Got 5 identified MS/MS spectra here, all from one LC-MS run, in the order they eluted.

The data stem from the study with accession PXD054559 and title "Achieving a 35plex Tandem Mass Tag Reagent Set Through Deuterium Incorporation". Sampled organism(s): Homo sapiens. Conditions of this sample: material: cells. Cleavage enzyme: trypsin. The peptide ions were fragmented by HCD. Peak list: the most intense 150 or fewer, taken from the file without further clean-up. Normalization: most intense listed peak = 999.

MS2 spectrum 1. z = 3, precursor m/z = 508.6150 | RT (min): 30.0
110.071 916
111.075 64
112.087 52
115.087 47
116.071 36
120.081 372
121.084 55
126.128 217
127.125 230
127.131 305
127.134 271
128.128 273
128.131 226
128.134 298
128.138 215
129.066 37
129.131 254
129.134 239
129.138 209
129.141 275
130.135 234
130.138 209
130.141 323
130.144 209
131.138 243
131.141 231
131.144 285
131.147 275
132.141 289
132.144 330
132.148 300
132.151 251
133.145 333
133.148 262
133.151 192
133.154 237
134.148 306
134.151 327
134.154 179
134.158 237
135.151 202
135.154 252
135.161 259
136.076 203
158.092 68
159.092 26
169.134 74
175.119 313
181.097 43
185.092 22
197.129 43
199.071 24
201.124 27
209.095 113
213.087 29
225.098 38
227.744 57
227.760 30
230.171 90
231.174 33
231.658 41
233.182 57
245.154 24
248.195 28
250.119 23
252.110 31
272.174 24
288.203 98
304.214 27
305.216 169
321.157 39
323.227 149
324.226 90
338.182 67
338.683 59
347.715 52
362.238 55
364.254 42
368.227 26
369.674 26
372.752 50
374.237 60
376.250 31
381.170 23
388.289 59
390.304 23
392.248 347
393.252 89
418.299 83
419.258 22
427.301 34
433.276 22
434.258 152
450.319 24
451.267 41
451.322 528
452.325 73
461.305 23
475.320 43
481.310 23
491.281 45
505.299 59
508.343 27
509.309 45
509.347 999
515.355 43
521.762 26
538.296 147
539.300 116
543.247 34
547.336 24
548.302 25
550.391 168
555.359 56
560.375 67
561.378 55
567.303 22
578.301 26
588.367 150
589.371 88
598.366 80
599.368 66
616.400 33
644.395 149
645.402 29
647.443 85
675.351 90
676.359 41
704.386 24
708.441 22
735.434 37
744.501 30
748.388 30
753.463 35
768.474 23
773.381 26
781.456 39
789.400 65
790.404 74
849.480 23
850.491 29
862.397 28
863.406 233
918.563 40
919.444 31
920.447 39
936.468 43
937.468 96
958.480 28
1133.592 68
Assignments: 110.071 H immonium, 111.075 H immonium iso1, 112.087 R-NH3 immonium, 120.081 F immonium, 121.084 F immonium iso1, 126.128 reporter ion, 127.125 reporter ion, 127.131 reporter ion, 127.134 reporter ion, 128.128 reporter ion, 128.131 reporter ion, 128.134 reporter ion, 128.138 reporter ion, 129.131 reporter ion, 129.134 reporter ion, 129.138 reporter ion, 129.141 reporter ion, 130.135 reporter ion, 130.138 reporter ion, 130.141 reporter ion, 130.144 reporter ion, 131.138 reporter ion, 131.141 reporter ion, 131.144 reporter ion, 131.147 reporter ion, 132.141 reporter ion, 132.144 reporter ion, 132.148 reporter ion, 132.151 reporter ion, 133.145 reporter ion, 133.148 reporter ion, 133.151 reporter ion, 133.154 reporter ion, 134.148 reporter ion, 134.151 reporter ion, 134.154 reporter ion, 134.158 reporter ion, 135.151 reporter ion, 135.154 reporter ion, 135.161 reporter ion, 136.076 Y immonium, 158.092 y1-NH3, 169.134 int(PV-CO), 175.119 y1, 197.129 int(PV), 201.124 int(SL), 225.098 int(HS), 252.110 int(NH), 305.216 intact tag, 321.157 y2-NH3, 338.182 y2, 364.254 a1, 392.248 b1, 393.252 b1 iso1, 451.267 y3, 461.305 a2, 538.296 y4, 560.375 a3, 588.367 b3, 589.371 b3 iso1, 675.351 y5, 676.359 y5 iso1, 735.434 b4, 789.400 y6, 849.480 b5, 919.444 y7-NH3, 936.468 y7
Peptide call: [TMTpro]-SPVFNHSLYR
Match confidence: 99%
Molecular formula: C64[13C]7H107N17[15N]2O18 | Mass error: +1.0 ppm | Measured neutral mass: 1522.823 Da | Order not fixed by the main ion series: P2-V3

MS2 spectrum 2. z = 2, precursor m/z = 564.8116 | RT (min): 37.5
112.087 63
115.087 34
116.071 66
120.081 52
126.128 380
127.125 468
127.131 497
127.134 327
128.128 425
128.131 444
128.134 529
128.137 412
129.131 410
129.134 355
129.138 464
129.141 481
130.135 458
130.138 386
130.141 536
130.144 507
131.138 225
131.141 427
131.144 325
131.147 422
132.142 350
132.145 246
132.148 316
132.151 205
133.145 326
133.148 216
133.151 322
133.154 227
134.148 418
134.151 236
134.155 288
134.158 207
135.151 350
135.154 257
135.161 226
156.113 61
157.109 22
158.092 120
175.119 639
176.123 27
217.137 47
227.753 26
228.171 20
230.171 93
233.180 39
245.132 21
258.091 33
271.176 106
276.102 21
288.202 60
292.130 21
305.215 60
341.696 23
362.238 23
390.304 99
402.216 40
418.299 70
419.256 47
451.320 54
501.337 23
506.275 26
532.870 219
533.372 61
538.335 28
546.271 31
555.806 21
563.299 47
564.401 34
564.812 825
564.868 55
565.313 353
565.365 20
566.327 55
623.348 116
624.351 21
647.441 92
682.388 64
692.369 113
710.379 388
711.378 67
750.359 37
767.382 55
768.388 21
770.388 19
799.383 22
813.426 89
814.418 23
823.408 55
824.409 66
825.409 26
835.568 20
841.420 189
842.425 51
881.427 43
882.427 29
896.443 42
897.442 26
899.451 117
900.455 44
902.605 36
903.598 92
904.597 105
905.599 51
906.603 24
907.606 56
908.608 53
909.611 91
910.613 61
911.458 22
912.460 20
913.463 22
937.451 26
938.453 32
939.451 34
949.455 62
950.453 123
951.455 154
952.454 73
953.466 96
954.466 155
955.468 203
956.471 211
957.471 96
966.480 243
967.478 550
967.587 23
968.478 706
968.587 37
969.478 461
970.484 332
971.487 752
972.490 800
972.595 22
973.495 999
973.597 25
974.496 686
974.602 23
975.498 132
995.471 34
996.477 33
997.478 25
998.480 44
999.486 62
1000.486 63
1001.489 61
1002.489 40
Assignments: 112.087 R-NH3 immonium, 120.081 F immonium, 126.128 reporter ion, 127.125 reporter ion, 127.131 reporter ion, 127.134 reporter ion, 128.128 reporter ion, 128.131 reporter ion, 128.134 reporter ion, 128.137 reporter ion, 129.131 reporter ion, 129.134 reporter ion, 129.138 reporter ion, 129.141 reporter ion, 130.135 reporter ion, 130.138 reporter ion, 130.141 reporter ion, 130.144 reporter ion, 131.138 reporter ion, 131.141 reporter ion, 131.144 reporter ion, 131.147 reporter ion, 132.142 reporter ion, 132.145 reporter ion, 132.148 reporter ion, 132.151 reporter ion, 133.145 reporter ion, 133.148 reporter ion, 133.151 reporter ion, 133.154 reporter ion, 134.148 reporter ion, 134.151 reporter ion, 134.155 reporter ion, 134.158 reporter ion, 135.151 reporter ion, 135.154 reporter ion, 135.161 reporter ion, 157.109 y1-H2O, 158.092 y1-NH3, 175.119 y1, 176.123 y1 iso1, 258.091 int(GSM-H2O), 271.176 y2-NH3, 276.102 int(GSM), 288.202 y2, 292.130 int(FGS), 305.215 intact tag, 362.238 b1, 402.216 y3-NH3, 419.256 b2, 506.275 y4, 538.335 a3, 546.271 y5-NH3, 555.806 prec-H2O(2+), 564.812 prec(2+), 565.313 prec(2+) iso1, 623.348 b4, 624.351 b4 iso1, 682.388 a5, 692.369 b5-H2O, 710.379 b5, 711.378 b5 iso1, 750.359 y7-NH3, 767.382 y7, 768.388 y7 iso1, 813.426 a6, 823.408 b6-H2O, 841.420 b6, 842.425 b6 iso1
Peptide call: [TMTpro]-GGFGSMLR
Match confidence: 99%
Molecular formula: C43[13C]7H82N12[15N]2O13S | Mass error: +0.4 ppm | Measured neutral mass: 1127.609 Da | Order not fixed by the main ion series: F3-G4

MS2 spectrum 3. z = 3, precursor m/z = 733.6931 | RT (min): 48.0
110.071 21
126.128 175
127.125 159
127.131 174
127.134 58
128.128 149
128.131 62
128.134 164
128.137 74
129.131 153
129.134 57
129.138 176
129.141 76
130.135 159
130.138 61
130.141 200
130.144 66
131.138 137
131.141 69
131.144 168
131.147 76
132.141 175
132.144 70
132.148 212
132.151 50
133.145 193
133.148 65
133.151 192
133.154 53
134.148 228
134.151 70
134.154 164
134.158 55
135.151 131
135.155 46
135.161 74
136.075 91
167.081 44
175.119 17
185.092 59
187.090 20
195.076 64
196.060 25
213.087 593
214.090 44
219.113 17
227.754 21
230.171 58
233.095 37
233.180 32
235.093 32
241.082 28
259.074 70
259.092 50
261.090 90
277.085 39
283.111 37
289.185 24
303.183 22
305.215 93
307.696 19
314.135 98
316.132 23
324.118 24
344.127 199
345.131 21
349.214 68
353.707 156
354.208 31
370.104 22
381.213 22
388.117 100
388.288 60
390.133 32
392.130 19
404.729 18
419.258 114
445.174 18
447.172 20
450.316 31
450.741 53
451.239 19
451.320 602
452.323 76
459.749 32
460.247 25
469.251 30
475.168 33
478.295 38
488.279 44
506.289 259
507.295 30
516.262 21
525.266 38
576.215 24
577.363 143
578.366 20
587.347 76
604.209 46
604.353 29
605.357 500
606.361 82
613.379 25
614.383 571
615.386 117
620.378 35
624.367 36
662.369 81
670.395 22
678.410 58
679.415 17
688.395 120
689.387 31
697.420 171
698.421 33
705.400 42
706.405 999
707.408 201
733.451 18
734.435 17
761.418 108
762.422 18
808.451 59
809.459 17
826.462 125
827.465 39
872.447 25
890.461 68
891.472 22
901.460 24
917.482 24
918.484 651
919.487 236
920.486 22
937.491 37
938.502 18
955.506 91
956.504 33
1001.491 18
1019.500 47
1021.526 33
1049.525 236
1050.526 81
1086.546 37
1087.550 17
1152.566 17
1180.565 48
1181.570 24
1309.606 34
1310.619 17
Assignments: 126.128 reporter ion, 127.125 reporter ion, 127.131 reporter ion, 127.134 reporter ion, 128.128 reporter ion, 128.131 reporter ion, 128.134 reporter ion, 128.137 reporter ion, 129.131 reporter ion, 129.134 reporter ion, 129.138 reporter ion, 129.141 reporter ion, 130.135 reporter ion, 130.138 reporter ion, 130.141 reporter ion, 130.144 reporter ion, 131.138 reporter ion, 131.141 reporter ion, 131.144 reporter ion, 131.147 reporter ion, 132.141 reporter ion, 132.144 reporter ion, 132.148 reporter ion, 132.151 reporter ion, 133.145 reporter ion, 133.148 reporter ion, 133.151 reporter ion, 133.154 reporter ion, 134.148 reporter ion, 134.151 reporter ion, 134.154 reporter ion, 134.158 reporter ion, 135.151 reporter ion, 135.155 reporter ion, 135.161 reporter ion, 136.075 Y immonium, 185.092 int(PD-CO), 213.087 int(PD), 214.090 int(PD) iso1, 233.095 int(ME-CO), 241.082 int(EE-H2O), 259.074 int(EM[Oxidation]-H2O), 259.092 int(EE), 261.090 int(ME), 277.085 int(EM[Oxidation]), 305.215 intact tag, 307.696 y2(2+), 314.135 int(TPD), 344.127 int(PDM), 345.131 int(PDM) iso1, 349.214 y3-CH4SO(2+), 381.213 y3(2+), 390.133 int(MEE), 392.130 int(MME), 419.258 b1, 445.174 int(TPDM), 451.320 y1, 452.323 y1 iso1, 475.168 int(PDMM), 478.295 a2, 488.279 b2-H2O, 506.289 b2, 507.295 b2 iso1, 577.363 a3, 578.366 a3 iso1, 587.347 b3-H2O, 604.209 int(PDMME), 605.357 b3, 606.361 b3 iso1, 614.383 y2, 615.386 y2 iso1, 678.410 a4, 679.415 a4 iso1, 688.395 b4-H2O, 697.420 y3-CH4SO, 698.421 y3-CH4SO iso1, 706.405 b4, 707.408 b4 iso1, 761.418 y3, 762.422 y3 iso1, 826.462 y4-CH4SO, 827.465 y4-CH4SO iso1, 872.447 y4-H2O, 890.461 y4, 891.472 y4 iso1, 901.460 b6-NH3, 918.484 b6, 919.487 b6 iso1, 920.486 b6 iso2, 955.506 y5-CH4SO, 956.504 y5-CH4SO iso1, 1001.491 y5-H2O, 1019.500 y5, 1021.526 a7, 1049.525 b7, 1050.526 b7 iso1, 1086.546 y6-CH4SO, 1087.550 y6-CH4SO iso1, 1152.566 a8, 1180.565 b8, 1181.570 b8 iso1, 1309.606 b9, 1310.619 b9 iso1
Peptide call: [TMTpro]-NSVTPDMMEEM[Oxidation]YK[TMTpro]
Match confidence: 99%
Molecular formula: C81[13C]14H153N17[15N]4O31S3 | Mass error: +0.9 ppm | Measured neutral mass: 2198.057 Da | Order not fixed by the main ion series: P5-D6

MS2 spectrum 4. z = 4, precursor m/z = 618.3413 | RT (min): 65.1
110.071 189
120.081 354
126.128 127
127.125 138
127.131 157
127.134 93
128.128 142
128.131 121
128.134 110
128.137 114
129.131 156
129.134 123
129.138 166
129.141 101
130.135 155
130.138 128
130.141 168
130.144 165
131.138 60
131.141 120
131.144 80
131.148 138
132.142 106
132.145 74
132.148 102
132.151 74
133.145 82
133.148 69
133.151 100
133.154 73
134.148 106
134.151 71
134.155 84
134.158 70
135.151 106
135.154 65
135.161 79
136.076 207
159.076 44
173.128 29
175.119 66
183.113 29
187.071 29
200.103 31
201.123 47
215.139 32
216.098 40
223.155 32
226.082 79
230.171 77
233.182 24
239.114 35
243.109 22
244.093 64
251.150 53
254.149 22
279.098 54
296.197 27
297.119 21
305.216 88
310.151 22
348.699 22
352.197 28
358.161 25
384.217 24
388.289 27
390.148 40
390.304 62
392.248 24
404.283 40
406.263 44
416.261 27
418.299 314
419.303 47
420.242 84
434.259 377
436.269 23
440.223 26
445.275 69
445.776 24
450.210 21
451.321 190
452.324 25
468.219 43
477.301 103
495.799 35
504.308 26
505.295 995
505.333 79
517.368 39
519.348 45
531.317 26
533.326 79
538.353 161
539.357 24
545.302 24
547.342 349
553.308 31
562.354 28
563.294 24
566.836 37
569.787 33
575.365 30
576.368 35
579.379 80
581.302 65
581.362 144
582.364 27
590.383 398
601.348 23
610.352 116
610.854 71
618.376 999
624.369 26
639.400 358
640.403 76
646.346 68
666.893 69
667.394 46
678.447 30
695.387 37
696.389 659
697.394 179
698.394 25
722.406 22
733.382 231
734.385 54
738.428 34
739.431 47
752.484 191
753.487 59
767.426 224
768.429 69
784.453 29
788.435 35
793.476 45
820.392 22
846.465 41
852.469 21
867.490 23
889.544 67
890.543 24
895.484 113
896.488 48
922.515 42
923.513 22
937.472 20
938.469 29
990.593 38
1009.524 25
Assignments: 110.071 H immonium, 126.128 reporter ion, 127.125 reporter ion, 127.131 reporter ion, 127.134 reporter ion, 128.128 reporter ion, 128.131 reporter ion, 128.134 reporter ion, 128.137 reporter ion, 129.131 reporter ion, 129.134 reporter ion, 129.138 reporter ion, 129.141 reporter ion, 130.135 reporter ion, 130.138 reporter ion, 130.141 reporter ion, 130.144 reporter ion, 131.138 reporter ion, 131.141 reporter ion, 131.144 reporter ion, 131.148 reporter ion, 132.142 reporter ion, 132.145 reporter ion, 132.148 reporter ion, 132.151 reporter ion, 133.145 reporter ion, 133.148 reporter ion, 133.151 reporter ion, 133.154 reporter ion, 134.148 reporter ion, 134.151 reporter ion, 134.155 reporter ion, 134.158 reporter ion, 135.151 reporter ion, 135.154 reporter ion, 135.161 reporter ion, 136.076 Y immonium, 305.216 intact tag, 310.151 int(ATH), 352.197 int(THL), 390.304 a1, 418.299 b1, 419.303 b1 iso1, 436.269 y5-H2O(2+), 445.275 y5(2+), 445.776 y5(2+) iso1, 451.321 y1, 452.324 y1 iso1, 495.799 y6(2+), 531.317 y7(2+), 538.353 y2, 539.357 y2 iso1, 566.836 y8(2+), 581.362 b2, 582.364 b2 iso1, 601.348 y9-H2O(2+), 610.352 y9(2+), 610.854 y9(2+) iso1, 639.400 y3, 640.403 y3 iso1, 666.893 y10(2+), 667.394 y10(2+) iso1, 696.389 b3, 697.394 b3 iso1, 698.394 b3 iso2, 722.406 y11-H2O(2+), 739.431 a4, 752.484 y4, 753.487 y4 iso1, 767.426 b4, 768.429 b4 iso1, 788.435 y12(2+), 852.469 y13(2+), 867.490 a5, 889.544 y5, 890.543 y5 iso1, 895.484 b5, 896.488 b5 iso1, 990.593 y6, 1009.524 b6
Peptide call: [TMTpro]-IYDAQNELSAATHLTSK[TMTpro]
Match confidence: 99%
Molecular formula: C96[13C]14H178N24[15N]4O35 | Mass error: +0.0 ppm | Measured neutral mass: 2469.336 Da | Order not fixed by the main ion series: none

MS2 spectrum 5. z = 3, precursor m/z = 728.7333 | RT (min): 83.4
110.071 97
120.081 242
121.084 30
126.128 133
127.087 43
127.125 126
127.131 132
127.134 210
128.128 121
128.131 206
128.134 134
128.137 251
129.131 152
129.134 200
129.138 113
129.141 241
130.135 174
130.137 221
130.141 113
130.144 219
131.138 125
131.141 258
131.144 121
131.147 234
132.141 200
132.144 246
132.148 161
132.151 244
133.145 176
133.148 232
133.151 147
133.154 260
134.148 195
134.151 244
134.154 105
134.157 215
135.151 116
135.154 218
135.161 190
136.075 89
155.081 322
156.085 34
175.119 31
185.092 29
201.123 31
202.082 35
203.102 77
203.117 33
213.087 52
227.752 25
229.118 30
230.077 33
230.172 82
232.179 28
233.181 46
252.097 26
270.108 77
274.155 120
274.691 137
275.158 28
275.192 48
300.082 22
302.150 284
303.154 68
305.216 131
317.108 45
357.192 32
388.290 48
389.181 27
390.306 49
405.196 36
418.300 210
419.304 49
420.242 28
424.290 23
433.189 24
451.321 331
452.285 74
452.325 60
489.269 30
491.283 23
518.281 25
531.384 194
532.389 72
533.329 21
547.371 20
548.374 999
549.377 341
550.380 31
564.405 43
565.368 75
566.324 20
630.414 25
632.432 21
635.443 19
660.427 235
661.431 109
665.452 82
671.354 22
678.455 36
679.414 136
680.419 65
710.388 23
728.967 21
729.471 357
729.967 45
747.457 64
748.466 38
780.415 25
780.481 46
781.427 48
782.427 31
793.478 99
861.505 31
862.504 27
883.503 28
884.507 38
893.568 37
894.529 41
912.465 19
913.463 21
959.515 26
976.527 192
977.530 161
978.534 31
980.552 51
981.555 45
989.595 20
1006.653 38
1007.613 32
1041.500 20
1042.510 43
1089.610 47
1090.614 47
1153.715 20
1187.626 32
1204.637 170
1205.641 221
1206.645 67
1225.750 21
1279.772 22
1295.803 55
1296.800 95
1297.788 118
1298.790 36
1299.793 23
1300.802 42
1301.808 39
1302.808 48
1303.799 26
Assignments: 120.081 F immonium, 121.084 F immonium iso1, 126.128 reporter ion, 127.087 int(PG-CO), 127.125 reporter ion, 127.131 reporter ion, 127.134 reporter ion, 128.128 reporter ion, 128.131 reporter ion, 128.134 reporter ion, 128.137 reporter ion, 129.131 reporter ion, 129.134 reporter ion, 129.138 reporter ion, 129.141 reporter ion, 130.135 reporter ion, 130.137 reporter ion, 130.141 reporter ion, 130.144 reporter ion, 131.138 reporter ion, 131.141 reporter ion, 131.144 reporter ion, 131.147 reporter ion, 132.141 reporter ion, 132.144 reporter ion, 132.148 reporter ion, 132.151 reporter ion, 133.145 reporter ion, 133.148 reporter ion, 133.151 reporter ion, 133.154 reporter ion, 134.148 reporter ion, 134.151 reporter ion, 134.154 reporter ion, 134.157 reporter ion, 135.151 reporter ion, 135.154 reporter ion, 135.161 reporter ion, 155.081 int(PG), 156.085 int(PG) iso1, 185.092 int(DP-CO), 201.123 int(DL-CO), 202.082 int(SN), 213.087 int(DP), 229.118 int(DL), 230.077 int(ND), 270.108 int(DPG), 274.691 y2(2+), 275.192 y2(2+) iso1, 302.150 int(PGF), 303.154 int(PGF) iso1, 305.216 intact tag, 317.108 int(SND), 390.306 a1, 418.300 b1, 419.304 b1 iso1, 433.189 int(PGFM), 451.321 y1, 452.325 y1 iso1, 531.384 b2, 532.389 b2 iso1, 548.374 y2, 549.377 y2 iso1, 550.380 y2 iso2, 632.432 a3, 660.427 b3, 661.431 b3 iso1, 679.414 y3, 680.419 y3 iso1, 747.457 b4, 748.466 b4 iso1, 861.505 b5, 862.504 b5 iso1, 883.503 y5, 976.527 b6, 977.530 b6 iso1, 978.534 b6 iso2, 980.552 y6, 981.555 y6 iso1, 1089.610 b7, 1090.614 b7 iso1, 1187.626 b8-NH3, 1204.637 b8, 1205.641 b8 iso1, 1206.645 b8 iso2
Peptide call: [TMTpro]-LLESNDLDPGFMPK[TMTpro]
Match confidence: 99%
Molecular formula: C86[13C]14H160N18[15N]4O29S | Mass error: -0.6 ppm | Measured neutral mass: 2183.178 Da | Order not fixed by the main ion series: G10-F11
Probably co-isolated: [TMTpro]-FLLDTLK[TMTpro] (2+, m/z 729.47): 564.405 y2, 565.368 b2, 665.452 y3, 678.455 b3, 780.481 y4, 793.478 b4, 893.568 y5, 894.529 b5, 1006.653 y6, 1007.613 b6